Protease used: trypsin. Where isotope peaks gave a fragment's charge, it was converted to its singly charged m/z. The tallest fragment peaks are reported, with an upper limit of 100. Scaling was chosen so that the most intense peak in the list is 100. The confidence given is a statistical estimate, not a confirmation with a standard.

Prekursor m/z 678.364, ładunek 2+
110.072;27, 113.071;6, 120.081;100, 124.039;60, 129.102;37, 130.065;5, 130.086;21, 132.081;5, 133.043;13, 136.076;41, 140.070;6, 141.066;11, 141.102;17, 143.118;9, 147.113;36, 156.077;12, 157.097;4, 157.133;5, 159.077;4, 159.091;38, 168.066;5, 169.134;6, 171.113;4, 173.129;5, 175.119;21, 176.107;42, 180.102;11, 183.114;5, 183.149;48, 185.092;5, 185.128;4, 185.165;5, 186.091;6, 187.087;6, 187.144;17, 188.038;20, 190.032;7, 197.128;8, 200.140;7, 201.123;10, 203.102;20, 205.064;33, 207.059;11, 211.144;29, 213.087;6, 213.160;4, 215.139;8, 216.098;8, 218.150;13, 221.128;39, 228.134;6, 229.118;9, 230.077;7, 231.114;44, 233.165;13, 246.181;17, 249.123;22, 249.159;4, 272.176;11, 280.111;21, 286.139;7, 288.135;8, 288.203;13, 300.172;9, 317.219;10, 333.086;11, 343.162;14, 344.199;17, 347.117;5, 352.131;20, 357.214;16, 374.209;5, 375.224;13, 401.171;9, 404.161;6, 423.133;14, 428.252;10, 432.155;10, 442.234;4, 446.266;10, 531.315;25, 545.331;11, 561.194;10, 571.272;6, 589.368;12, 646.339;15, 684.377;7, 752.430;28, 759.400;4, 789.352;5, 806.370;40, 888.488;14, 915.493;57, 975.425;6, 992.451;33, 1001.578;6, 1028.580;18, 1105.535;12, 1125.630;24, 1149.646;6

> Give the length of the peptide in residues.
Length: 11 residues.

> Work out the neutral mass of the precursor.
The m/z less the proton mass (1.00728), all multiplied by 2, is 1354.713 Da.

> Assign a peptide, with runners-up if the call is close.
TEPLYYSTLLR
Posterior probability: 99%
Close rivals: -

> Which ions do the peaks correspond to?
136.076 = Imm-Y, 175.119 = y1, 203.102 = a2, 213.087 = b2-H2O, 288.203 = y2, 589.368 = y5, 752.430 = y6, 915.493 = y7, 1028.580 = y8, 1125.630 = y9

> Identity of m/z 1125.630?
m/z 1125.630 is assigned as y9, that is, the last 9 residues (PLYYSTLLR), charge 1+.

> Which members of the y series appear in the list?
y1, y2, y5, y6, y7, y8 and y9.

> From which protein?
VPS35 endosomal protein-sorting factor-like (LOC118267305, A0A9R0E448, Spodoptera frugiperda), residues 784 to 794 (shared; other genes: 2).

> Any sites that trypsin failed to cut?
No missed sites.